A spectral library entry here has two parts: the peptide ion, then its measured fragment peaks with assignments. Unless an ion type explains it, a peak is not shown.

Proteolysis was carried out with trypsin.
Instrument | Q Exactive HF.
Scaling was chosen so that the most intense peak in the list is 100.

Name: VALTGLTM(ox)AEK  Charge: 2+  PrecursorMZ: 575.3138
84.045 4 E-H2O immonium
84.081 5 K-NH3 immonium
86.097 100 L/I immonium
129.102 9 y1-H2O
143.118 37 a2
147.112 7 y1
157.133 7 AL-CO internal
171.112 72 b2
185.129 4 AL internal
187.143 11 LT-CO internal
197.127 5 LT-H2O internal
215.139 17 LT internal
258.147 4 y2-H2O
284.196 12 b3
286.174 4 ALT internal
329.181 4 y3-H2O
347.191 9 y3
385.243 6 b4
430.226 4 y4-CH4SO
481.255 13 y9-H2O++
494.228 8 y4
516.771 8 y10-H2O++
531.278 8 y5-CH4SO
566.309 4 parent-H2O++
566.809 5 parent-H2O++ iso1
595.277 16 y5
701.381 25 y7-CH4SO
708.366 12 y6
765.381 49 y7
802.426 28 y8-CH4SO
848.421 4 y8-H2O
866.427 56 y8
915.512 11 y9-CH4SO
961.498 4 y9-H2O
979.513 19 y9
1050.552 4 y10
Confidence: 99%

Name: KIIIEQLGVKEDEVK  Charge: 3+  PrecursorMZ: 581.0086
129.102 100 y1-H2O
130.086 16 y1-NH3
147.113 26 y1
246.181 19 y2
371.191 16 IEQ internal
484.274 8 IIEQ internal
601.285 8 y5-H2O
619.296 6 y5
637.340 15 y11++
693.878 19 y12++
725.452 6 b6
747.386 18 y6
750.420 31 y13++
806.960 7 y14++
807.461 9 y14++ iso1
846.461 7 y7
903.479 27 y8
1016.558 11 y9
1144.640 7 y10
1255.659 6 y11-H2O
1273.660 11 y11
Confidence: 99%

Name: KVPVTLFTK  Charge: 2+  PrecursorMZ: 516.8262
72.081 14 V immonium
84.081 25 K-NH3 immonium
86.097 25 L/I immonium
101.108 4 a1
120.081 8 F immonium
129.102 100 y1-H2O
130.086 3 y1-NH3
147.112 5 y1
169.133 9 VP-CO internal
173.129 2 VT-CO internal
187.143 1 TL-CO internal
197.129 5 VP internal
201.124 3 VT internal
210.160 4 b2-H2O
211.144 2 b2-NH3
215.139 3 TL internal
228.171 11 b2
248.160 4 y2
280.167 3 PVT-H2O internal
298.176 3 PVT internal
362.206 1 TLF internal
393.247 3 b7++
394.240 2 y7-H2O++
395.228 8 y3
403.244 28 y7++
411.259 4 PVTL internal
508.311 3 y4
609.361 14 y5
659.375 3 PVTLFT internal
708.430 4 y6
787.468 2 y7-H2O
805.481 49 y7
904.542 2 y8
Confidence: 99%

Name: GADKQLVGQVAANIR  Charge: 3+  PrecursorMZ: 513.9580
129.066 7 b2
175.119 23 y1
285.155 7 VGQ internal
402.245 8 y3
473.284 29 y4
500.243 7 b5
544.320 100 y5
613.329 32 b6
643.390 44 y6
712.404 16 b7
752.394 9 b8-NH3
754.420 10 y7-NH3
769.421 7 b8
771.445 8 y7
811.435 15 y8-NH3
828.471 29 y8
897.479 16 b9
Confidence: 99%